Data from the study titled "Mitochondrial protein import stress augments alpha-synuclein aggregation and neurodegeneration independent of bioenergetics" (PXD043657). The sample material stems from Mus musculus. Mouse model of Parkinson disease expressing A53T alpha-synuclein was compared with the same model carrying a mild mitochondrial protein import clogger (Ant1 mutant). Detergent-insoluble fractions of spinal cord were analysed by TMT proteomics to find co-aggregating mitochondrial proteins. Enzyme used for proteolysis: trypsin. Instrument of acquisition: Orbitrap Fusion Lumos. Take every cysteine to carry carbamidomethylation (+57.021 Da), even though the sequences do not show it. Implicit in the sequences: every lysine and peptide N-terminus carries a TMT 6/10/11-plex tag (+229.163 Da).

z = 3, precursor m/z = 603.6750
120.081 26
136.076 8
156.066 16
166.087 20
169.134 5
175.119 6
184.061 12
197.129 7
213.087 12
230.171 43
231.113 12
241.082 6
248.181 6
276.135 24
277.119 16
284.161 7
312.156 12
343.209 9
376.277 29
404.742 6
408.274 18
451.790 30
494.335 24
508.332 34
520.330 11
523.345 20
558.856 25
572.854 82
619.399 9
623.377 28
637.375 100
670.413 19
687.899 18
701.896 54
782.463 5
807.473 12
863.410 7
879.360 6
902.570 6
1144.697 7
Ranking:
1. KVESLEEEIQF [confident]
Modified residues: only the fixed ones; Cleavages seen: 7 of 10; Protein's organism: Mus musculus; Measured neutral mass: 1808.003 Da; Peptide ends: one end was not made by the enzyme; Stretches of unproven order: K1-E3, I9-Q10
Fragment assignments:
120.081 26 F immonium
136.076 8 none
156.066 16 none
166.087 20 y(1)
169.134 5 none
175.119 6 none
184.061 12 none
197.129 7 none
213.087 12 none
230.171 43 whole tag
231.113 12 none
241.082 6 none
248.181 6 none
276.135 24 y(2)-H2O
277.119 16 y(2)-NH3
284.161 7 none
312.156 12 none
343.209 9 none
376.277 29 none
404.742 6 none
408.274 18 b(3)^2
451.790 30 b(4)^2
494.335 24 none
508.332 34 b(5)^2
520.330 11 none
523.345 20 none
558.856 25 none
572.854 82 b(6)^2
619.399 9 none
623.377 28 none
637.375 100 b(7)^2
670.413 19 none
687.899 18 none
701.896 54 b(8)^2
782.463 5 none
807.473 12 none
863.410 7 none
879.360 6 none
902.570 6 b(4)
1144.697 7 b(6)